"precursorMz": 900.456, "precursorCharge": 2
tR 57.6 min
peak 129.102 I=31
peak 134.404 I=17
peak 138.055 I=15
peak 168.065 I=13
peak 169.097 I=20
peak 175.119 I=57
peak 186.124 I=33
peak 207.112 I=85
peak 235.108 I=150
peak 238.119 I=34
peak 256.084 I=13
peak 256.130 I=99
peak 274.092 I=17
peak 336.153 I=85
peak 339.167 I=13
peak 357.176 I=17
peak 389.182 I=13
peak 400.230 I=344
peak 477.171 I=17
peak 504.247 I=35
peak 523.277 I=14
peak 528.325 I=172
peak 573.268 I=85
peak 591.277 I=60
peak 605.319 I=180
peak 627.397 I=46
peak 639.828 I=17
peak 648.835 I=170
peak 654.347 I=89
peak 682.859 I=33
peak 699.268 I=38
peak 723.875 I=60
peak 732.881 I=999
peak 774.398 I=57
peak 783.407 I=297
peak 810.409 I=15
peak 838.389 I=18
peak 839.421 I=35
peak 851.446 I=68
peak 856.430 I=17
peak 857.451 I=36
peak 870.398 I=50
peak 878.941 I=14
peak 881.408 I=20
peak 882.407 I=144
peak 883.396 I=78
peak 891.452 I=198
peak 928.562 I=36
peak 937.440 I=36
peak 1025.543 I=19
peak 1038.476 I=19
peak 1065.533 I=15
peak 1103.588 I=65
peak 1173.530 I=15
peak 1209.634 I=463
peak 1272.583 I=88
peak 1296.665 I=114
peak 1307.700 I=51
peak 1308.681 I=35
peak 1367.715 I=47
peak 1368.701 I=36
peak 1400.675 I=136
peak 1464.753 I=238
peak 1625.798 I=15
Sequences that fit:
- SFTPASPSSSSHVKPQR (confidence 0.99)
Formula: C77H122N24O26
Monoisotopic mass: 1798.8962 Da
Bond coverage: 9 of 16
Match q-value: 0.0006
Neutral mass: 1798.897 Da
Cleavage: one end was not made by the enzyme
Marked peaks: 169.097 (int. PA) | 175.119 (y1) | 207.112 (a2) | 235.108 (b2) | 238.119 (int. PAS-H2O) | 256.130 (int. PAS) | 336.153 (b3) | 357.176 (int. TPAS) | 400.230 (y3) | 504.247 (b5) | 528.325 (y4) | 573.268 (b6-H2O) | 591.277 (b6) | 605.319 (y11^2) | 627.397 (y5) | 639.828 (y12-H2O^2) | 648.835 (y12^2) | 723.875 (y14-H2O^2) | 732.881 (y14^2) | 774.398 (y15-H2O^2) | 783.407 (y15^2) | 891.452 (parent-H2O^2) | 1025.543 (y9) | 1209.634 (y11) | 1272.583 (b13) | 1296.665 (y12) | 1400.675 (b14) | 1464.753 (y14) | 1625.798 (b16)

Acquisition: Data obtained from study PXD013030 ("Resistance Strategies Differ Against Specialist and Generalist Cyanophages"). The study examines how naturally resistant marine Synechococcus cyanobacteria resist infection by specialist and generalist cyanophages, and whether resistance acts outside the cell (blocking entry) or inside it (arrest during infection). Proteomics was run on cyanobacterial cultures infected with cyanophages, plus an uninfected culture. Conditions of this sample: organism: Synechococcus; treatment: uninfected. Digest: trypsin. Which instrument and fragmentation? Q Exactive and HCD.